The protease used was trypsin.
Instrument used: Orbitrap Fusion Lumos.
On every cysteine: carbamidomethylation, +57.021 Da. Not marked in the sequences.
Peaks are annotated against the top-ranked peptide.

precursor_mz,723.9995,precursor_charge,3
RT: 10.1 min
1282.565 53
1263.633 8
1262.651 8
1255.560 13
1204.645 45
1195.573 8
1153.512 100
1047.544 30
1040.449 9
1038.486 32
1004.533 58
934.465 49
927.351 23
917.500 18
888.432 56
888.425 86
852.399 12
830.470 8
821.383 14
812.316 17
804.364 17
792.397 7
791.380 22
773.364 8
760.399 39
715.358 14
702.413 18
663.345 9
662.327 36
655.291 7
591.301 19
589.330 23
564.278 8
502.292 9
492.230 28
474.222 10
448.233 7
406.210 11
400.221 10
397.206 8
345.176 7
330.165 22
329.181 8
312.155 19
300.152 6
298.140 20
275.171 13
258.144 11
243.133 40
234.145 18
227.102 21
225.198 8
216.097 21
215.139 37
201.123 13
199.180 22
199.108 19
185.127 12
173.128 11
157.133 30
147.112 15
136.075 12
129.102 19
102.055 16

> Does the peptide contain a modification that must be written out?
No, none to report.

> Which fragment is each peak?
147.112 y1 | 234.145 y2 | 492.230 y4 | 591.301 y5 | 662.327 y6 | 791.380 y7 | 888.432 y8 | 760.399 b6 | 1038.486 b8 | 1153.512 b9 | 1282.565 b10 | 129.102 y1-H2O | 345.176 y3-H2O | 474.222 y4-H2O | 773.364 y7-H2O | 199.180 a2 | 298.140 int PEA | 397.206 int PEAV | 655.291 int PEAVEE | 102.055 E immonium | 136.075 Y immonium

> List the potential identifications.
LLDRFDYDDEPEAVEESK
Match probability: 99%

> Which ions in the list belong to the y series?
y1, y2, y4, y5, y6, y7 and y8.